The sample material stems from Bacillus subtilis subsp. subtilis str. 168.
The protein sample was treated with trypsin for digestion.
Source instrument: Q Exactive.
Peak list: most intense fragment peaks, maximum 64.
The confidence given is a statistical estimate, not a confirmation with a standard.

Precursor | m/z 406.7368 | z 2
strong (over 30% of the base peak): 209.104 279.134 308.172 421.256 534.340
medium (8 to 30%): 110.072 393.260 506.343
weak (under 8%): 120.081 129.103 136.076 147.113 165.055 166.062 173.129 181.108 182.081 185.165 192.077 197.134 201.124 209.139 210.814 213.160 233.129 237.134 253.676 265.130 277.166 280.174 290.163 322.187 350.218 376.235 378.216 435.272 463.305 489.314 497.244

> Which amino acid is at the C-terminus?
The residue is tyrosine (Y).

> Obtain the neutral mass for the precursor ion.
The expression (m/z − 1.00728) × 2 evaluates to 811.459 Da.

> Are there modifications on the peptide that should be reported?
None to report.

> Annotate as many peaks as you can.
- y1 +Y, 182.08
- y2 +P, 279.13
- b2 +AH, 209.10
- b3 +V, 308.17
- b4 +I, 421.26
- b5 +L, 534.34
- b3-H2O, 290.16
- a2, 181.11
- a3, 280.17
- a4, 393.26
- a5, 506.34
- internal VI-CO, 185.17
- internal HV-CO, 209.14
- internal VI, 213.16
- internal HV, 237.13
- internal HVI, 350.22
- internal HVIL, 463.31
- imm. H, 110.07
- imm. Y, 136.08

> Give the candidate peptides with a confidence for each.
AHVILPY
ID confidence: high, 95%

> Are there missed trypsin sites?
No missed cleavages.

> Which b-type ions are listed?
b2, b3, b4 and b5.

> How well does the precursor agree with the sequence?
The calculated m/z is 406.7369, so the error is -0.2 ppm.

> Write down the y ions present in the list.
y1 and y2.